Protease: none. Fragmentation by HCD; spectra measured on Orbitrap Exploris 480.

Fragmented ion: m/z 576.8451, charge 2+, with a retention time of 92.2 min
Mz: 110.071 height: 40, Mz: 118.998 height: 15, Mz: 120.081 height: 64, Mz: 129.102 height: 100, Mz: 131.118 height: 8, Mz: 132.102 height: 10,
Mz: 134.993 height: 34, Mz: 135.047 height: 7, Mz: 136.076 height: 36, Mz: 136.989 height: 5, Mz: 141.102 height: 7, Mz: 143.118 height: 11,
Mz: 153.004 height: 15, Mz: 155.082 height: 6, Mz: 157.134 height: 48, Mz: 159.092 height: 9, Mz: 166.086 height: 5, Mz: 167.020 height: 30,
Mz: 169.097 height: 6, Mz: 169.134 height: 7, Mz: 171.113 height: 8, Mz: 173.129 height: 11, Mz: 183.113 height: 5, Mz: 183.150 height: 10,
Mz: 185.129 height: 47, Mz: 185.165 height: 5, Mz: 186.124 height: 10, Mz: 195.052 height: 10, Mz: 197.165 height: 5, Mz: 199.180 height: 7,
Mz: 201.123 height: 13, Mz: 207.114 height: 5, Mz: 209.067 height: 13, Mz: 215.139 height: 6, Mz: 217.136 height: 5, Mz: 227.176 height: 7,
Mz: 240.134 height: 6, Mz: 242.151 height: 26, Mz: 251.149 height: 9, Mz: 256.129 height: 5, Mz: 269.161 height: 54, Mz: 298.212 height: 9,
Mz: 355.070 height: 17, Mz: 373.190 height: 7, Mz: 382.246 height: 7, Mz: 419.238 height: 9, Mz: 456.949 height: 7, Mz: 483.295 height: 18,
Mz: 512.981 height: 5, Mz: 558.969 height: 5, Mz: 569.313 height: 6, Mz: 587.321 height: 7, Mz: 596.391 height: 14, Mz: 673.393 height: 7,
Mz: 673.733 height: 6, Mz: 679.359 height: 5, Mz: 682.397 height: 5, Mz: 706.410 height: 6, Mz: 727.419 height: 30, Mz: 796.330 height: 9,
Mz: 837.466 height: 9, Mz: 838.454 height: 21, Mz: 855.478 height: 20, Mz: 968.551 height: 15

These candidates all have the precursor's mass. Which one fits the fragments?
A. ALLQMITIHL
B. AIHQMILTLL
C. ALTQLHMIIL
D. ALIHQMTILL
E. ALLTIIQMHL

A
Matched fragment ions of the b and y series: 9 for A, 3 for B, 3 for C, 5 for D and 6 for E.

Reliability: 99%
Assignments: 110.071 is H immonium, 132.102 is y1, 157.134 is a2, 185.129 is b2, 251.149 is y2-H2O, 269.161 is y2, 298.212 is b3, 373.190 is int. LQM, 382.246 is y3, 419.238 is y7-H2O^2, 483.295 is y4, 727.419 is y6, 837.466 is y7-H2O, 838.454 is y7-NH3, 855.478 is y7, 968.551 is y8